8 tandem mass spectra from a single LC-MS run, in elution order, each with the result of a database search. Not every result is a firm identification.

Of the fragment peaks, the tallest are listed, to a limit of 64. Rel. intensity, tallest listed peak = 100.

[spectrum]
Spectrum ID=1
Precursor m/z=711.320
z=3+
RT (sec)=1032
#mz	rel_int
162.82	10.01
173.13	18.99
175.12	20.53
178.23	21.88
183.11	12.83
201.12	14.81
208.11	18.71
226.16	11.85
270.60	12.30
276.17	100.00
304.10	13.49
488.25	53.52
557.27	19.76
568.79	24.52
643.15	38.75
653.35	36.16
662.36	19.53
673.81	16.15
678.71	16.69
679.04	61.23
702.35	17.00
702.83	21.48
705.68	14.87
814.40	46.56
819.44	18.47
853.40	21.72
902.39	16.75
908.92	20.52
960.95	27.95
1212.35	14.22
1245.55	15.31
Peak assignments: y1+ 175.12, y2+ 276.17, y4+ 488.25, y17++ 902.39, b2+ 201.12, y5-H3PO4+ 557.27, y8-H3PO4+ 814.40, y17-H3PO4++ 853.40, y19-H3PO4++ 960.95, b2-H2O+ 183.11, b14-H2O++ 673.81, a2+ 173.13
Hits:
* LSQSVHHGASSEGSLS[Phospho]PDTR	85%
* LSQSVHHGASSEGS[Phospho]LSPDTR	5%
The peaks do not settle the modification site.

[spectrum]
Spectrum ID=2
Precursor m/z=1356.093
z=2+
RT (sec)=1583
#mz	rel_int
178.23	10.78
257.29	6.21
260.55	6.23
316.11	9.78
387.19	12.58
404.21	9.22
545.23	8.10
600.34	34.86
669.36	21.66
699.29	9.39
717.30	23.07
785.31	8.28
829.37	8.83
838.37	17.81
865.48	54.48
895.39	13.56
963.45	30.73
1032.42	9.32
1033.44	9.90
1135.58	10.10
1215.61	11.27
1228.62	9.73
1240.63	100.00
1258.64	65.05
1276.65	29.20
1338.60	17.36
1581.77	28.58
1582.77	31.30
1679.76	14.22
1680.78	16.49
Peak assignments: y3+ 404.21, y5+ 600.34, y8+ 963.45, y16+ 1679.76, b3+ 316.11, b11+ 1032.42, y3-NH3+ 387.19, y6-H3PO4+ 669.36, y8-H3PO4+ 865.48, y16-H3PO4+ 1581.77, b9-H2O+ 785.31, y16-H3PO4+ isotope 1582.77, y16+ isotope 1680.78
Hits:
* DAEAGGSQSQTPGSTASSEPVS[Phospho]PVQEK	60%

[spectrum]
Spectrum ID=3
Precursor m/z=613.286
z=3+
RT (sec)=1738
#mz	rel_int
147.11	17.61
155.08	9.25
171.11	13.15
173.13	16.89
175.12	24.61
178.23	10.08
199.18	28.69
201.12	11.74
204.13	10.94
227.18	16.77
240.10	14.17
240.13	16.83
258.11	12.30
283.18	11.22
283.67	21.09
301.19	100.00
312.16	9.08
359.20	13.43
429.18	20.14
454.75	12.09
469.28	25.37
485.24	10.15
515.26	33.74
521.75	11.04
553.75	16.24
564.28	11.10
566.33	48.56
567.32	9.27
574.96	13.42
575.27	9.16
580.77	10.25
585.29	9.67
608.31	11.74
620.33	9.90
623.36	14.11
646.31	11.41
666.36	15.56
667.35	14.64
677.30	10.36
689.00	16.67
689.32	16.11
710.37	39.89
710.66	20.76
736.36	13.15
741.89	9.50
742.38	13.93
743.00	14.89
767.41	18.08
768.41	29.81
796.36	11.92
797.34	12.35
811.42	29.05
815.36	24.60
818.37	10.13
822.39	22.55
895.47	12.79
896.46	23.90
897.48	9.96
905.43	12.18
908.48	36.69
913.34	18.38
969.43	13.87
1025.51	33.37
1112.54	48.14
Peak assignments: y1+ 147.11, y2+ 204.13, y3+ 301.19, y5+ 469.28, y6+ 566.33, y6++ 283.67, y7+ 623.36, y8+ 710.37, y9+ 811.42, y10+ 908.48, y10++ 454.75, b2+ 258.11, y3-H2O+ 283.18, y15-H3PO4++ 741.89, b2-H2O+ 240.10, b7-NH3+ 913.34
Hits:
* QES[Phospho]FTKEPTSGPPAPGK	50%
* QESFT[Phospho]KEPTSGPPAPGK	45%
The peaks do not settle the modification site.

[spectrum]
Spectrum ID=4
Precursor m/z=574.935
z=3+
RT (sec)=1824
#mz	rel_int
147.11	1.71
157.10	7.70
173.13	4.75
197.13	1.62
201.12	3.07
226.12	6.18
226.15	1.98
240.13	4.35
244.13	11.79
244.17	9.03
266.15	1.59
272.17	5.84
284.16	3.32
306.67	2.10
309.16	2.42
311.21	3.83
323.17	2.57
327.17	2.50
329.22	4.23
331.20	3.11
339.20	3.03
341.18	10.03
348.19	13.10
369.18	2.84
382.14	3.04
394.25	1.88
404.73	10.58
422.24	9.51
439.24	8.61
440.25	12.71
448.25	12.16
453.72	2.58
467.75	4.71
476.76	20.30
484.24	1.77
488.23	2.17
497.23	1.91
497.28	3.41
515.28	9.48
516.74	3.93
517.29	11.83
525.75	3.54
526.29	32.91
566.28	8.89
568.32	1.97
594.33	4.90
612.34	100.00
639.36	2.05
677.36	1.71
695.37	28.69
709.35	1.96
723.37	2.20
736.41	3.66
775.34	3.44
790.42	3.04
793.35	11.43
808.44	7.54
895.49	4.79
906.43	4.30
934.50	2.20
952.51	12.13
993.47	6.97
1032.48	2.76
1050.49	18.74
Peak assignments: y2+ 272.17, y4+ 497.28, y5+ 568.32, y6+ 639.36, y7+ 736.41
Hits:
* ENPPS[Phospho]PPTSPAAPQPR	50%
* ENPPSPPTS[Phospho]PAAPQPR	35%
* ENPPSPPT[Phospho]SPAAPQPR	5%
The peaks do not settle the modification site.

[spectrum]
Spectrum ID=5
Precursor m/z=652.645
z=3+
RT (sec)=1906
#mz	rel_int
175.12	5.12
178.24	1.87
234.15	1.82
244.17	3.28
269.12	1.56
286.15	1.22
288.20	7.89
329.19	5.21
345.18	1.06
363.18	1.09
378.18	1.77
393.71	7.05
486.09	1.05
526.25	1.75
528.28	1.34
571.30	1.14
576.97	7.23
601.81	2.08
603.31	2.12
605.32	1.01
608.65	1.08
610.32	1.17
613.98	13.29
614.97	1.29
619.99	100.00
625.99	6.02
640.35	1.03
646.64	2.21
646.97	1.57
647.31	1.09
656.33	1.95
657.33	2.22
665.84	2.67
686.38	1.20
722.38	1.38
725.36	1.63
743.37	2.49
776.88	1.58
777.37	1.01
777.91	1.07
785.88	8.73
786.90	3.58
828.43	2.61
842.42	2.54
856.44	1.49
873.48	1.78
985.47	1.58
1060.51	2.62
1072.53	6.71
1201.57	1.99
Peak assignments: y1+ 175.12, y2+ 288.20, y6++ 378.18, b2+ 286.15, b4+ 528.28, b5+ 656.33, b6+ 743.37, b9+ 1072.53, b10+ 1201.57, y6-H3PO4++ 329.19, y7-H3PO4++ 393.71, y11-H3PO4++ 601.81, y12-H3PO4++ 665.84, y13-H3PO4++ 722.38, y14-H3PO4++ 786.90, b2-NH3+ 269.12, b6-H2O+ 725.36, b6-H2O++ 363.18, b14-H3PO4++ 785.88, b15-H3PO4++ 842.42, precursor-H3PO4+++ 619.99, precursor-H2O+++ 646.64, precursor-NH3+++ 646.97
Hits:
* EREIQSITDES[Phospho]RGSIR	50%
* EREIQSITDESRGS[Phospho]IR	45%
The peaks do not settle the modification site.

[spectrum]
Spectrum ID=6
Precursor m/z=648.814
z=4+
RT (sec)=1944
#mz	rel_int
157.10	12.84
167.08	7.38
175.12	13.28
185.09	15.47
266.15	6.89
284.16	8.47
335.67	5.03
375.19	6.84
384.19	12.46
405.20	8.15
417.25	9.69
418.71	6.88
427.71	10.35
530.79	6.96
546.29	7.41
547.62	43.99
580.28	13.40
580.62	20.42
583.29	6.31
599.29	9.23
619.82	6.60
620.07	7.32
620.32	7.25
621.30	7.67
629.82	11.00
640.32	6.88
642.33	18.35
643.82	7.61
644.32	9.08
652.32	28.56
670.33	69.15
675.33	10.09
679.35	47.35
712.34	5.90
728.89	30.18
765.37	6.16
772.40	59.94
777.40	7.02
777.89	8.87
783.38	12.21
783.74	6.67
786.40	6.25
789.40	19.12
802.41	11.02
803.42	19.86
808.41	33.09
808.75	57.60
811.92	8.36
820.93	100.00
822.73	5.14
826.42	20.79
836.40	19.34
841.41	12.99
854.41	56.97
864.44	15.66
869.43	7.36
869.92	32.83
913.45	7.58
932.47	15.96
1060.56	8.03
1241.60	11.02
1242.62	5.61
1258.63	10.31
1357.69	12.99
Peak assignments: y1+ 175.12, y3+ 417.25, y4+ 546.29, y5+ 675.33, y6+ 803.42, y7+ 932.47, y8+ 1060.56, y8++ 530.79, y14++ 869.92, y14+++ 580.28, b7+ 583.29, b8+ 670.33, b8++ 335.67, b9++ 384.19, b10+ 854.41, b10++ 427.71, y6-NH3+ 786.40, y10-H3PO4+ 1258.63, y10-H3PO4++ 629.82, y11-H3PO4+ 1357.69, y11-H3PO4++ 679.35, y12-H3PO4++ 728.89, y13-H3PO4++ 772.40, y14-H3PO4++ 820.93, y15-H3PO4++ 864.44, b8-H2O+ 652.32, b9-H2O++ 375.19, b10-H2O+ 836.40, b10-H2O++ 418.71, a8+ 642.33, a10+ 826.42, precursor-H2O++++ 644.32, PS-CO internal 157.10, PS-H2O internal 167.08, PS internal 185.09, PSV-H2O internal 266.15, PSV internal 284.16, y14+++ isotope 580.62
Hits:
* AGGGRPSSPSPSVVS[Phospho]EKEKEELER	99%

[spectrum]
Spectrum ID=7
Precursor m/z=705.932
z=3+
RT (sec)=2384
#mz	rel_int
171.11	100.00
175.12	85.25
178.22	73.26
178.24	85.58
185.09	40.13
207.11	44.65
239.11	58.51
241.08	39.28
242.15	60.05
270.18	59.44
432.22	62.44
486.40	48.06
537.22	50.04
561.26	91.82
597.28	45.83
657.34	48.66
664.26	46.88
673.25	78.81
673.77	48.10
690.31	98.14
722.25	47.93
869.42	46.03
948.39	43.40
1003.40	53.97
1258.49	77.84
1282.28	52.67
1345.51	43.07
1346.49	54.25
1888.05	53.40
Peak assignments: y1+ 175.12, y3+ 432.22, y4+ 561.26, y5+ 690.31, b2+ 171.11, b3+ 270.18, y8-H3PO4+ 1003.40, y12-H3PO4++ 722.25, VAA internal 242.15
Hits:
* GLVAAYSGES[Phospho]DS[Phospho]EEEQER	55%
* GLVAAYS[Phospho]GESDS[Phospho]EEEQER	30%
The peaks do not settle the modification site.

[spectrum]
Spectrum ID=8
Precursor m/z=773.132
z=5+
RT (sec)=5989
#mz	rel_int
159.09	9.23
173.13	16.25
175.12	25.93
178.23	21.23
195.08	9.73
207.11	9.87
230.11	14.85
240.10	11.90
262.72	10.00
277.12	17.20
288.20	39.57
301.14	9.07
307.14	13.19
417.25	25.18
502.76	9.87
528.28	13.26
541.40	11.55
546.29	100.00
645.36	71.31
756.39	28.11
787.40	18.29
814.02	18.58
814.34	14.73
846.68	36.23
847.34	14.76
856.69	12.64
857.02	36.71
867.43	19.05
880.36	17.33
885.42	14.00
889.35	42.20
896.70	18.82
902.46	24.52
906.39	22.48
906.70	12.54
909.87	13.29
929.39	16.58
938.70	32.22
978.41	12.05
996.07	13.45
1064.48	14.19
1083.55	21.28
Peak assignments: y1+ 175.12, y2+ 288.20, y3+ 417.25, y4+ 546.29, y5+ 645.36, y7+ 902.46, b22+++ 889.35, y4-H2O+ 528.28, y6-NH3+ 756.39, y7-NH3+ 885.42, EF internal 277.12
Hits:
* SAKDS[Phospho]DDEEEVVHVDRDHFMDEFFEQVEEIR	30%
* S[Phospho]AKDSDDEEEVVHVDRDHFMDEFFEQVEEIR	25%
The peaks do not settle the modification site.

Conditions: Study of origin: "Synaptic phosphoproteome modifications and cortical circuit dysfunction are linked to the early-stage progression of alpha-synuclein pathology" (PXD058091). Sample: Mus musculus. Recorded for this sample: strain: C57; material: sensorimotor cortex homogenate; treatment: alpha-synuclein preformed fibrils; time: 3 months post-injection; extract: phosphopeptide enrichment (PolyMAC). Enzyme: trypsin. How were the spectra acquired? On Orbitrap Fusion Lumos, using HCD.